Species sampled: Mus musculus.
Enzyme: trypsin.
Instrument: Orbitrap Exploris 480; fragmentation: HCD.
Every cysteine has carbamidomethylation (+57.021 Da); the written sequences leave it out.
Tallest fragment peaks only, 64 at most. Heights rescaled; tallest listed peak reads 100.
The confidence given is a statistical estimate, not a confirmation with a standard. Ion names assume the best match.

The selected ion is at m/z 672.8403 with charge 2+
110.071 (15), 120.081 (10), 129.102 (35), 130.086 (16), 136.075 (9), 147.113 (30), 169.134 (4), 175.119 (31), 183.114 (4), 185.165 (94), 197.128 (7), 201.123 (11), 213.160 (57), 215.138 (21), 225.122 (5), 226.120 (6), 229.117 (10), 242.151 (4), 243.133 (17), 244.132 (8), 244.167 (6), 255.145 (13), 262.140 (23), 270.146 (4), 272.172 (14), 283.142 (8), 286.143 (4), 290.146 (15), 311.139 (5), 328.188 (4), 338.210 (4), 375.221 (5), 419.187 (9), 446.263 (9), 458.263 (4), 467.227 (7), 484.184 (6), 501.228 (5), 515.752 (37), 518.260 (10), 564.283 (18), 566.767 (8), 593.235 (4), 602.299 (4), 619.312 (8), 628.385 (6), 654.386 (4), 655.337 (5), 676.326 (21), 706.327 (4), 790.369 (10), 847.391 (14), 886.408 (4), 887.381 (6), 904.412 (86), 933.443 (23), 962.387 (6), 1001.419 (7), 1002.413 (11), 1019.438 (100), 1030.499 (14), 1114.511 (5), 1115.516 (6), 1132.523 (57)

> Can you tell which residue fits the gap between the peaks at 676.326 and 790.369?
The difference is 114.043, which corresponds to asparagine (N), residue mass 114.043.

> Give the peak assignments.
175.119 y1; 290.146 y2; 419.187 y3; 518.260 y4; 676.326 y6; 790.369 y7; 847.391 y8; 904.412 y9; 1019.438 y10; 1132.523 y11; 566.767 y11^2; 213.160 b2; 501.228 y4-NH3; 886.408 y9-H2O; 887.381 y9-NH3; 1001.419 y10-H2O; 1002.413 y10-NH3; 1114.511 y11-H2O; 185.165 a2; 183.114 internal-TV-H2O; 201.123 internal-TV; 229.117 internal-IN[Deamidated]; 328.188 internal-VIN[Deamidated]; 1115.516 y11-H2O isotope

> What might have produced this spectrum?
{"LVIN[Deamidated]GGNGTVEDR": "99%"}

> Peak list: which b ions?
b2.